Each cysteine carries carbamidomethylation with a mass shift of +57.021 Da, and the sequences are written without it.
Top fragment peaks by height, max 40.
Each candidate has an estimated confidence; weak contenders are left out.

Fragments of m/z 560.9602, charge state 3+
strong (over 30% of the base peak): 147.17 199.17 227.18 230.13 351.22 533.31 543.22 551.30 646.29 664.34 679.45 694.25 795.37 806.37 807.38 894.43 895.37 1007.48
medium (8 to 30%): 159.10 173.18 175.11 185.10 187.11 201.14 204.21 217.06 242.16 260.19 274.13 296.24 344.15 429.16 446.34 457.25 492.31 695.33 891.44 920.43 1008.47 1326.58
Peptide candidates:
- ILKFDEECISWLK (0.99)
PTMs: only the fixed ones
Mass error: -0.3 ppm
Bonds covered: 8 of 12
Neutral mass: 1679.859 Da
Peak labels:
- 199.17: a2
- 533.31: y4
- 227.18: b2
- 646.29: y5
- 806.37: y6
- 147.17: y1
- 1326.58: y10
- 159.10: Imm-W
- 260.19: y2
- 242.16: y2-H2O
- 446.34: y3
- 429.16: y3-NH3 or b7-H2O++

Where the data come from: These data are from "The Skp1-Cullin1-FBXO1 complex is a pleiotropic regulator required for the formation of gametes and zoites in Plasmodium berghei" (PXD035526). The sample was sourced from Plasmodium berghei anka. Recorded for this sample: strain: ANKA; extract: anti-HA co-immunoprecipitation. The fragment scans are low resolution (about ±0.5 m/z).